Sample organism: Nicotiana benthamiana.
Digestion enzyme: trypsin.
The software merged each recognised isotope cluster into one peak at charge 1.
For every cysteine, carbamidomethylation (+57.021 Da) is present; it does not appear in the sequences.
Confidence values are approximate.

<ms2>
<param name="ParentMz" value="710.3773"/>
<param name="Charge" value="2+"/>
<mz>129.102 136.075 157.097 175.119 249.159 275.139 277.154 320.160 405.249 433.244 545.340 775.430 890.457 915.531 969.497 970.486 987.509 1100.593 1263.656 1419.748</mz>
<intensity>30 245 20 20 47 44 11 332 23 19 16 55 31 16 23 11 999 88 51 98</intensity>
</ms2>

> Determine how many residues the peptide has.
It has 12 residues.

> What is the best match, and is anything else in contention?
GVYIPDTEKLER, 99%

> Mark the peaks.
- 129.10: a2
- 136.08: immonium Y
- 157.10: b2
- 175.12: y1
- 249.16: int YI-CO
- 277.15: int YI
- 320.16: b3
- 405.25: a4
- 433.24: b4
- 545.34: y4
- 775.43: y6
- 890.46: y7
- 969.50: y8-H2O
- 970.49: y8-NH3
- 987.51: y8
- 1100.59: y9
- 1263.66: y10
- 1419.75: p

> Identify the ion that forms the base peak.
m/z 987.509 = y8; the last 8 residues (PDTEKLER), charge 1+.

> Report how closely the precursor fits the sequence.
The expected m/z is 710.3775, making the error -0.4 ppm.

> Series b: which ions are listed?
b2, b3 and b4.